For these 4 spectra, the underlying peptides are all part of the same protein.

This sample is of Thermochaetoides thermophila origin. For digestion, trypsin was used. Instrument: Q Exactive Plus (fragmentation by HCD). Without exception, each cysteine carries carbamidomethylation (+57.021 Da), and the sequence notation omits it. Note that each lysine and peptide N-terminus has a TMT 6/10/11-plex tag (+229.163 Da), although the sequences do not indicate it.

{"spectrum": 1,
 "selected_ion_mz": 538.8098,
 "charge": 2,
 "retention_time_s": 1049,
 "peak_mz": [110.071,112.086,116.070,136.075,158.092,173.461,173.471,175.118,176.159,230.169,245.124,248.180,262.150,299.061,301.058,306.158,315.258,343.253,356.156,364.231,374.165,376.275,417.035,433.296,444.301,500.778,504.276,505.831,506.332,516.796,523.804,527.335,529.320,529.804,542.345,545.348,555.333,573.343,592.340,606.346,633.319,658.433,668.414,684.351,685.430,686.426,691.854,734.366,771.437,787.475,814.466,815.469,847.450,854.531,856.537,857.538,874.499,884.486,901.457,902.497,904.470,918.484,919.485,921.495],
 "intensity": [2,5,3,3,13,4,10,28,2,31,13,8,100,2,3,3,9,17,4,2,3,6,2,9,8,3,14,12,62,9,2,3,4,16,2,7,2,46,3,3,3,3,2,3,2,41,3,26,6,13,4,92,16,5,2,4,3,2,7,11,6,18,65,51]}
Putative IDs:
* LTELESR	0.99
Peak labels: 262.15 is y2, 815.47 is b5, 573.34 is b3, 686.43 is b4, 230.17 is cleaved tag, 175.12 is y1, 734.37 is y6, 343.25 is b1, 529.80 is prec-H2O^2, 504.28 is y4, 158.09 is y1-NH3, 245.12 is y2-NH3, 787.48 is a5, 902.50 is b6, 315.26 is a1, 444.30 is b2, 545.35 is a3, 112.09 is imm. R-NH3, 633.32 is y5, 658.43 is a4, 374.17 is y3-NH3, 884.49 is b6-H2O, 668.41 is b4-H2O, 555.33 is b3-H2O

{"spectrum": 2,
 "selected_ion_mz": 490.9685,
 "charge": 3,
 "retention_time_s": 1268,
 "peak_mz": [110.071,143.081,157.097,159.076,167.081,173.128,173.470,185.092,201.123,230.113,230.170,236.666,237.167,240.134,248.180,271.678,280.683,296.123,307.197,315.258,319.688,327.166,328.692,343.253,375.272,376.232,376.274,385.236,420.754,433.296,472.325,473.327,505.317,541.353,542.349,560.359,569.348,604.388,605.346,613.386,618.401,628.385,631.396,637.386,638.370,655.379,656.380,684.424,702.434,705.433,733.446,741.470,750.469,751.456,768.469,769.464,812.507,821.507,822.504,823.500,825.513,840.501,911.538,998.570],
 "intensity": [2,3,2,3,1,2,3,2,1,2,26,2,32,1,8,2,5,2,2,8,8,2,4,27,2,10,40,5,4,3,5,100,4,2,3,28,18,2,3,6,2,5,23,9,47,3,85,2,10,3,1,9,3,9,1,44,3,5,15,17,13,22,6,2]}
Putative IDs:
* LPESLAASPK	0.99
Peak labels: 473.33 is y2, 656.38 is b4, 638.37 is b4-H2O, 769.46 is b5, 376.27 is y1, 237.17 is y2^2, 560.36 is y3, 343.25 is b1, 230.17 is cleaved tag, 631.40 is y4, 840.50 is b6, 569.35 is b3, 702.43 is y5, 741.47 is a5, 751.46 is b5-H2O, 315.26 is a1, 613.39 is y4-H2O, 911.54 is b7, 280.68 is y3^2, 628.39 is a4, 159.08 is AS internal, 542.35 is y3-H2O, 143.08 is AA internal, 812.51 is a6, 157.10 is SP-CO internal, 684.42 is y5-H2O, 230.11 is AAS internal, 271.68 is y3-H2O^2, 307.20 is y4-H2O^2, 185.09 is SP internal, 998.57 is b8, 173.13 is SL-CO internal, 327.17 is AASP internal, 541.35 is a3, 201.12 is SL internal, 167.08 is SP-H2O internal

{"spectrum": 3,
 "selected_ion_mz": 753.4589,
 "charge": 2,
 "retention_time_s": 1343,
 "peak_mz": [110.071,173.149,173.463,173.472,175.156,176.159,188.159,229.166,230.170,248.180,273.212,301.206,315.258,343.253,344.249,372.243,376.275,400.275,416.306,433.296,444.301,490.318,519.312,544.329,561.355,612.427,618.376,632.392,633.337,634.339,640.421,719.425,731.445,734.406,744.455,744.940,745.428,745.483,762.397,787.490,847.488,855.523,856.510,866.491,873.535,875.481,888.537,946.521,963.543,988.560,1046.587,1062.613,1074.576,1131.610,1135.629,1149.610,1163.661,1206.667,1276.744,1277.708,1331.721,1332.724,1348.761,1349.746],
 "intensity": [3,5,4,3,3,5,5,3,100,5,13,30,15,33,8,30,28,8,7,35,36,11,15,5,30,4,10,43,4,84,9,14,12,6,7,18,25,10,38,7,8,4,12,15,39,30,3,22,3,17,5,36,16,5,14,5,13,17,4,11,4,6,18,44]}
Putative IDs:
* LTPVFTQNK	0.99
Peak labels: 230.17 is cleaved tag, 444.30 is b2, 1062.61 is y7, 343.25 is b1, 376.28 is y1, 744.94 is prec-NH3^2, 315.26 is a1, 866.49 is y5, 719.43 is y4, 1163.66 is y8, 490.32 is y2, 618.38 is y3, 640.42 is b4, 744.46 is prec-H2O^2, 416.31 is a2, 787.49 is b5, 612.43 is a4, 888.54 is b6

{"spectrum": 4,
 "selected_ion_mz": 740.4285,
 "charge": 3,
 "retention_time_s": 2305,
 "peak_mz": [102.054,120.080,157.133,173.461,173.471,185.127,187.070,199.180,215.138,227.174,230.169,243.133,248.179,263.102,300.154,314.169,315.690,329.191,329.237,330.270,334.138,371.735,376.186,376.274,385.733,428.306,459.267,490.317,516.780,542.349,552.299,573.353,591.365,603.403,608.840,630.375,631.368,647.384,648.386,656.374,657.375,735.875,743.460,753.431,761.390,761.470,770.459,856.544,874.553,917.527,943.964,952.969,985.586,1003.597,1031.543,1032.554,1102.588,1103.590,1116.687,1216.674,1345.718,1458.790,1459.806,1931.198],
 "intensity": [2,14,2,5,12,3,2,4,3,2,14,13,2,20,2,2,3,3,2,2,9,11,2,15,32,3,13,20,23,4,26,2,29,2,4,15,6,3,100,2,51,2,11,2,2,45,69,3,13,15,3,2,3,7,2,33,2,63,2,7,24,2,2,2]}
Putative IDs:
* VVNDIFDALEIIGTNK	0.99
Peak labels: 648.39 is y4, 770.46 is b5, 1103.59 is b8, 657.38 is b4, 761.47 is y5, 1032.55 is b7, 591.37 is y3, 1345.72 is b10, 263.10 is FD internal, 490.32 is y2, 376.27 is y1, 917.53 is b6, 630.38 is y4-H2O, 120.08 is imm. F, 230.17 is cleaved tag, 874.55 is y6, 243.13 is LE internal, 743.46 is y5-H2O, 334.14 is FDA internal, 1003.60 is y7, 1216.67 is b9, 542.35 is b3, 199.18 is II-CO internal, 428.31 is b2, 856.54 is y6-H2O, 985.59 is y7-H2O, 215.14 is LE-CO internal, 185.13 is AL internal, 315.69 is y4-H2O^2, 300.15 is DAL internal, 157.13 is AL-CO internal, 314.17 is ALE internal, 1459.81 is b11 M+1, 329.24 is b1, 187.07 is DA internal, 102.05 is imm. E, 753.43 is b5-NH3, 376.19 is DIF internal, 227.17 is II internal, 573.35 is y3-H2O, 1116.69 is y8, 1458.79 is b11

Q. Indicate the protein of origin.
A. Acetyl-CoA carboxylase-like protein (CTHT_0021690, G0S3L5, Chaetomium thermophilum).